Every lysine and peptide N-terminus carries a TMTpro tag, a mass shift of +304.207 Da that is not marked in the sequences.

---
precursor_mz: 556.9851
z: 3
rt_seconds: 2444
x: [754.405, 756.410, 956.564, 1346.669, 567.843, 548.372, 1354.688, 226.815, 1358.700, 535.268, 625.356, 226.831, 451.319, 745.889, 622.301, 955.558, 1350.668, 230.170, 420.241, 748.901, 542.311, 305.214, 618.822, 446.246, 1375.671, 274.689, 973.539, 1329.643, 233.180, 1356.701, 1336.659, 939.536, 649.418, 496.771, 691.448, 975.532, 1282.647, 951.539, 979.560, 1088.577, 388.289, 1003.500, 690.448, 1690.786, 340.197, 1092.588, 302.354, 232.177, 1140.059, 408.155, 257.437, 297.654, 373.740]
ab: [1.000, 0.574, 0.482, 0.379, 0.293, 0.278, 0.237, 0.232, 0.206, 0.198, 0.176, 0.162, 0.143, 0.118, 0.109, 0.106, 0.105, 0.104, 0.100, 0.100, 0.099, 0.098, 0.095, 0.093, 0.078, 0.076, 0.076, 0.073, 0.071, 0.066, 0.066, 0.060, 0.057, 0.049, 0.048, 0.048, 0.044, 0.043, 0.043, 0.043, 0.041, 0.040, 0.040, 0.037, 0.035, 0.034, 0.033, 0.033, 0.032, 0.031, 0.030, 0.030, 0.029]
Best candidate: DDSLRETPK
Posterior probability: 0.99
Could also be: none found
Modified residues: only the fixed ones; Monoisotopic mass: 1667.9339 Da; Precursor mass error: -0.3 ppm; Bond coverage: 7 of 8; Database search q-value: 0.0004
Explained peaks:
- y2++, 274.689
- tag ion, 305.214
- b1, 420.241
- b5++, 446.246
- y1, 451.319
- b2, 535.268
- y2, 548.372
- y7++, 567.843
- b3, 622.301
- y8++, 625.356
- y3, 649.418
- b6-NH3, 1003.500

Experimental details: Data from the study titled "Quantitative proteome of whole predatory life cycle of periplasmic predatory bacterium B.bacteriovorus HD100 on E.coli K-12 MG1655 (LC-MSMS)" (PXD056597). Biological source: Bdellovibrio bacteriovorus HD100. Conditions of this sample: strain: HD100 and K-12 MG1655; material: cell pellet; genotype: wild type; medium: Ca/HEPES buffer. The digest was prepared with trypsin. Mass spectrometer used: Orbitrap Fusion Lumos.